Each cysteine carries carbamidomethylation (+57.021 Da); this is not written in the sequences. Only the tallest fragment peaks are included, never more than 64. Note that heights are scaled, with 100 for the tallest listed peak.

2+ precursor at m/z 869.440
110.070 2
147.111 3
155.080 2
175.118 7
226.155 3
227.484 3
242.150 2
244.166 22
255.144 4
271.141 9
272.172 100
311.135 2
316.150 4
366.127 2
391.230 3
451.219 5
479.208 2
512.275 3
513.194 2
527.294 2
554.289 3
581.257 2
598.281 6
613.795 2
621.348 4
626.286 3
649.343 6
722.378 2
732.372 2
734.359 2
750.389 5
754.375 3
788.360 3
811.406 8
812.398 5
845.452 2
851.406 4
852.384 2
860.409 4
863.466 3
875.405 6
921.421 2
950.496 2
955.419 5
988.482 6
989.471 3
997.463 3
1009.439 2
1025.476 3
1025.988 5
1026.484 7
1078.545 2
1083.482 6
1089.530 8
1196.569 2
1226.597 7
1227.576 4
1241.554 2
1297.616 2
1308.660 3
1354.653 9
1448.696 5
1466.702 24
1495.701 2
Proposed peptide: AAQIGAHTLSGACLDPR
Match probability: 99%
Close rivals: none
Formula: C72H120N24O24S; Matched intensity: 60%; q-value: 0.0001; Order taken from the database: A1-Q3, G11-A12, C13-D15
Explained peaks:
110.070 2 immonium H
147.111 3 ?
155.080 2 ?
175.118 7 y1
226.155 3 ?
227.484 3 ?
242.150 2 internal QI
244.166 22 ?
255.144 4 y2-NH3
271.141 9 b3
272.172 100 y2
311.135 2 ?
316.150 4 ?
366.127 2 ?
391.230 3 ?
451.219 5 ?
479.208 2 ?
512.275 3 b6
513.194 2 ?
527.294 2 ?
554.289 3 ?
581.257 2 ?
598.281 6 ?
613.795 2 y11^2+
621.348 4 ?
626.286 3 ?
649.343 6 b7
722.378 2 ?
732.372 2 b8-H2O
734.359 2 y14^2+
750.389 5 b8
754.375 3 ?
788.360 3 y7
811.406 8 ?
812.398 5 ?
845.452 2 b9-H2O
851.406 4 ?
852.384 2 ?
860.409 4 ?
863.466 3 b9
875.405 6 y8
921.421 2 ?
950.496 2 b10
955.419 5 ?
988.482 6 y9
989.471 3 ?
997.463 3 ?
1009.439 2 ?
1025.476 3 ?
1025.988 5 ?
1026.484 7 ?
1078.545 2 b12
1083.482 6 ?
1089.530 8 y10
1196.569 2 ?
1226.597 7 y11
1227.576 4 ?
1241.554 2 ?
1297.616 2 y12
1308.660 3 ?
1354.653 9 y13
1448.696 5 b15-H2O
1466.702 24 b15
1495.701 2 ?

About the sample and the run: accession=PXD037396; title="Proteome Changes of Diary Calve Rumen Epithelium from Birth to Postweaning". The biological material was derived from Bos taurus. Sample details: strain: Holstein; material: rumen epithelium. Protein cleavage by trypsin. MS instrument: Q Exactive HF | fragmentation: HCD.